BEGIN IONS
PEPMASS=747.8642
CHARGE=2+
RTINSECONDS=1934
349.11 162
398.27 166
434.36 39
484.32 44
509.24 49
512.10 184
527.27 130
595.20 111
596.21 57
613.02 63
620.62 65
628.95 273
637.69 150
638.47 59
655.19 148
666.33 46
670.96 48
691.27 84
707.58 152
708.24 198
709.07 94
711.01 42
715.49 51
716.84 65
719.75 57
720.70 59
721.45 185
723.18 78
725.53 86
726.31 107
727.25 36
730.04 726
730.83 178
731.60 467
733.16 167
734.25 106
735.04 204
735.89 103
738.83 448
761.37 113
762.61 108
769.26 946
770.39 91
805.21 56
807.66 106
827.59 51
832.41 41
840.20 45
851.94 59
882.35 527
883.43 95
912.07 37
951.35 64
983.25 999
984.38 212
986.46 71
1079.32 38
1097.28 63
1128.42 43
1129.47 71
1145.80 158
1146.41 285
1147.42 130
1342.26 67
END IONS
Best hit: YGQYTINQEGSTK[Label:13C(6)]
Estimated probability: 0.99
Theoretical neutral mass: 1493.7094 Da
Bond coverage: 9 of 12
From protein: Rho GTPase-activating protein 18 (Arhgap18, Q8K0Q5)
Taxon: Mus musculus
Measured neutral mass: 1493.714 Da
Identified fragments:
| m/z | ion |
|---|---|
| 983.25 | y9 |
| 769.26 | y7 |
| 882.35 | y8 |
| 738.83 | precursor-H2O²⁺ |
| 1146.41 | y10 |
| 628.95 | y11-H2O²⁺ |
| 984.38 | y9+i |
| 708.24 | b6-H2O |
| 512.10 | b4 |
| 398.27 | y4 |
| 349.11 | b3 |
| 637.69 | y11²⁺ |
| 655.19 | y6 |
| 527.27 | y5 |
| 1147.42 | y10+i |
| 595.20 | b5-H2O |
| 726.31 | b6 |
| 883.43 | y8+i |
| 709.07 | b6-H2O+i |
| 770.39 | y7+i |
| 1129.47 | y10-NH3 |
| 951.35 | b8-NH3 |
| 613.02 | b5 |
| 1097.28 | b9 |
| 509.24 | y5-H2O |
| 666.33 | y12²⁺ |
| 840.20 | b7 |
| 1128.42 | y10-H2O |
| 1079.32 | b9-H2O |
| 727.25 | b6+i |

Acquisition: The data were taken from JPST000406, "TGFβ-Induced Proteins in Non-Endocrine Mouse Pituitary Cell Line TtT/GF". Material from Mus musculus was analysed. The sample: strain: TtT/GF; material: cultured cells; silac mix: vehicle (light) and SB431542 TGFβ receptor I inhibitor (heavy); fraction: fraction 10. Digestion enzyme: trypsin. MS instrument: LTQ Orbitrap. The fragment scans are low resolution (about ±0.5 m/z).